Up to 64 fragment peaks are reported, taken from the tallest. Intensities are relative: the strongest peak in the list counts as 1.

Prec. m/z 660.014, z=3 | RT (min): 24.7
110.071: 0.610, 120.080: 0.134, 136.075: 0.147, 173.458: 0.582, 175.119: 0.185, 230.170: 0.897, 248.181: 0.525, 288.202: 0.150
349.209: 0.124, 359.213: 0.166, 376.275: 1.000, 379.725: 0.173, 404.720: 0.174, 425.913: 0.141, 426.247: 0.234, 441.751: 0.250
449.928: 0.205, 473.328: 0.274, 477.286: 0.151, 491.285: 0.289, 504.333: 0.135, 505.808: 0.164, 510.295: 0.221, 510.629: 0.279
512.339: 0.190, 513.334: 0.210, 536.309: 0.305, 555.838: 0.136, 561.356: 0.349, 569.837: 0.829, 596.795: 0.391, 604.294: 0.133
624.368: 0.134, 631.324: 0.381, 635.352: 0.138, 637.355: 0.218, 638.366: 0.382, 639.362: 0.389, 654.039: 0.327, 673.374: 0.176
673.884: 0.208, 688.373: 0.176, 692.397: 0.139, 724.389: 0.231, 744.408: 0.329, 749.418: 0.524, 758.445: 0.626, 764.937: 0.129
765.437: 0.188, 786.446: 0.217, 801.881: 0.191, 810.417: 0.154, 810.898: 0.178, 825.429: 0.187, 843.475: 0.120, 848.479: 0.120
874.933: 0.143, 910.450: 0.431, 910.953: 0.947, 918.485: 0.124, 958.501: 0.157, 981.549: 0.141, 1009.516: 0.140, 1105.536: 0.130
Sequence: (+229.16)-EMNPALGIDC(+57.02)LHK(+229.16) plus a sodium ion in place of a proton (+21.982 Da), site not determined
Probability: 0.30
Neutral mass: 1977.020 Da
Peak identities: 376.275: y1 | 230.170: whole tag | 110.071: Imm-H | 786.446: y4 | 513.334: y2 | 801.881: b12++ | 359.213: b1 | 810.417: y12++ | 604.294: b3

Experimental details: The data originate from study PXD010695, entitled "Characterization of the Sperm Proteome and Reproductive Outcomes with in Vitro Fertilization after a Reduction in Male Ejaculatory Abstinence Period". Sample species: Homo sapiens. Sample conditions: material: sperm from semen; clinical group: normal. The enzyme used for digestion was trypsin. Mass spectrometer: Orbitrap Fusion. Fragmentation method: HCD.